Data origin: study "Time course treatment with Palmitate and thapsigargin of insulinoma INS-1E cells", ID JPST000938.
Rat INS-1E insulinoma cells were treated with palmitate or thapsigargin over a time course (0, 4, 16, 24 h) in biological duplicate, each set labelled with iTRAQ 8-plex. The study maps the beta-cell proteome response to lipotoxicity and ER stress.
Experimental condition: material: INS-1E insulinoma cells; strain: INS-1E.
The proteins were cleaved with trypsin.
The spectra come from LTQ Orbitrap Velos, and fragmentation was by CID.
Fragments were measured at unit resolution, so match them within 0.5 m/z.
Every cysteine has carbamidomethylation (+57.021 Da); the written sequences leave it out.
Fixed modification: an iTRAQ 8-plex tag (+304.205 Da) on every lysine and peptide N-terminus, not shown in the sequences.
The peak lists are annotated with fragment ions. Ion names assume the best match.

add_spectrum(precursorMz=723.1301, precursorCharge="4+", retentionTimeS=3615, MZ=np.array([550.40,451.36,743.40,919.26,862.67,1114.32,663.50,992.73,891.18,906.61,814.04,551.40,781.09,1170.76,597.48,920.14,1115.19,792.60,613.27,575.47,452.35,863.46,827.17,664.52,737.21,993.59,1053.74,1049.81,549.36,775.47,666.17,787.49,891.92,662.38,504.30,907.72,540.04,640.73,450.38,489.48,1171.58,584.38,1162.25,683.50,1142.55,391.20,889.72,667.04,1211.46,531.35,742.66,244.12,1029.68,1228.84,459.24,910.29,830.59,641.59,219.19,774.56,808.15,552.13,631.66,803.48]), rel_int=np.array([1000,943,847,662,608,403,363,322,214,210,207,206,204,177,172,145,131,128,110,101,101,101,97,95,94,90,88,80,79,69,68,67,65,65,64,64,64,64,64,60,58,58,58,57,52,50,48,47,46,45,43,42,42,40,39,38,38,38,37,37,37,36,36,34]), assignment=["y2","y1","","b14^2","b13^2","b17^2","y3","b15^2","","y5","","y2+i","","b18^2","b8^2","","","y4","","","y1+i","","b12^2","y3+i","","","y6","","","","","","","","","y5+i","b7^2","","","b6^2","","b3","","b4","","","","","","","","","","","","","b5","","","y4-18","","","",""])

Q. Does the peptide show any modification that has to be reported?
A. No, there is none to report.

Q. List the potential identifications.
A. AAHVFFTDSCPDALFNELVK 0.99

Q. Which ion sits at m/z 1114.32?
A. The m/z 1114.32 peak is b17^2, meaning the first 17 residues (AAHVFFTDSCPDALFNE), charge 2+.

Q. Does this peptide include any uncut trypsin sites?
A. None.

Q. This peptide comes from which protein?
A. Syntaxin-binding protein 1 (Stxbp1, P61765, Rattus norvegicus), residues 101 to 120.